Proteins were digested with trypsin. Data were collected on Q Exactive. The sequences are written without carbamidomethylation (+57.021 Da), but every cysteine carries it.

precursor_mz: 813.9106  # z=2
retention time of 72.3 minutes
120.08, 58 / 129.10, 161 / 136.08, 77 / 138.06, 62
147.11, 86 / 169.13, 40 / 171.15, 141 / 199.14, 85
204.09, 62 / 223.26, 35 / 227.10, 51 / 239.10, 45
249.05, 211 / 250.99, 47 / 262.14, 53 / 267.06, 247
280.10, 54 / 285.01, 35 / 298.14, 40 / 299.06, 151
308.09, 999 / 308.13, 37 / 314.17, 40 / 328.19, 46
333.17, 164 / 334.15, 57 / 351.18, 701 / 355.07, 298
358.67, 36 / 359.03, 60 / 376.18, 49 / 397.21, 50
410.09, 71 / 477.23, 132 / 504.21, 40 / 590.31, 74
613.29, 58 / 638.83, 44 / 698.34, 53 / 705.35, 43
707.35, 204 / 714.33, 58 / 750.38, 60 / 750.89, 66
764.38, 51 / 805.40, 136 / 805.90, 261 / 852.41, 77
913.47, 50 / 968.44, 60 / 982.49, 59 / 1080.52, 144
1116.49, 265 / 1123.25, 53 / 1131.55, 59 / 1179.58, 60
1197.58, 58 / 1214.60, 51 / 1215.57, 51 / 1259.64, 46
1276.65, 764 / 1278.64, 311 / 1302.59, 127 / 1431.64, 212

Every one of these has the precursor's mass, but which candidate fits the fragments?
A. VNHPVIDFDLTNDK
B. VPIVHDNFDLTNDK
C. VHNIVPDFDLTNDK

VNHPVIDFDLTNDK, candidate A.

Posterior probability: 99%
Assigned peaks: imm(F) = 120.08 | y1-H2O = 129.10 | y1 = 147.11 | y2 = 262.14 | int(VID) = 328.19 | b3-H2O = 333.17 | b3-NH3 = 334.15 | b3 = 351.18 | y3 = 376.18 | y4 = 477.23 | y5 = 590.31 | y11++ = 638.83 | y12-H2O++ = 698.34 | y6 = 705.35 | y12++ = 707.35 | y13++ = 764.38 | precursor-NH3++ = 805.40 | precursor-NH3++ iso1 = 805.90 | y7 = 852.41 | y9 = 1080.52 | y10 = 1179.58 | y11-NH3 = 1259.64 | y11 = 1276.65